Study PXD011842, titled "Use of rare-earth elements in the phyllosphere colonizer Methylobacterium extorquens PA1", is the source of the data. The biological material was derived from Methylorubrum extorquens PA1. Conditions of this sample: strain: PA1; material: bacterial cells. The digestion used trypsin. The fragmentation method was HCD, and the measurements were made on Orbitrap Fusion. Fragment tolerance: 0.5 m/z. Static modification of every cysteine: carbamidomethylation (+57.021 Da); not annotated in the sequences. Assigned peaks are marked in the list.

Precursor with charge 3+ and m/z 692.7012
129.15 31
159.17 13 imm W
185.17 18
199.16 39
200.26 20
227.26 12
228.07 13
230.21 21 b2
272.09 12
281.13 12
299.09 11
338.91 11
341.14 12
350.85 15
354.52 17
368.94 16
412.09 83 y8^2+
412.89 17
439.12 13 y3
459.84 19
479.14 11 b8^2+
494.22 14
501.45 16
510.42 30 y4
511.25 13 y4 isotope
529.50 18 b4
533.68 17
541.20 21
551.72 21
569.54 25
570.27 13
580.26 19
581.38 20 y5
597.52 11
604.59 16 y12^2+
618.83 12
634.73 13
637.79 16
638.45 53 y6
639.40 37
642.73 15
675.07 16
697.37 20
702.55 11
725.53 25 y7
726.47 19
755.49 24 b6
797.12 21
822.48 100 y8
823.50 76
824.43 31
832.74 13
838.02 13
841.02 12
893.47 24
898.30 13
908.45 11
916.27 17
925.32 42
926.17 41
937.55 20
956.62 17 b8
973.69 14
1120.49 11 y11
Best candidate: TKWIILNSPSNPSGAAYTR
Confidence: 99%
Mods: none
Molecular formula: C93H146N26O28
Precursor mass error: +0.9 ppm
Matched intensity: 33%
Bond coverage: 11 of 18
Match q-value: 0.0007
Observed mass: 2075.082 Da
Residues whose order the peaks leave open: T1-K2, W3-I4, P9-N11, Y17-R19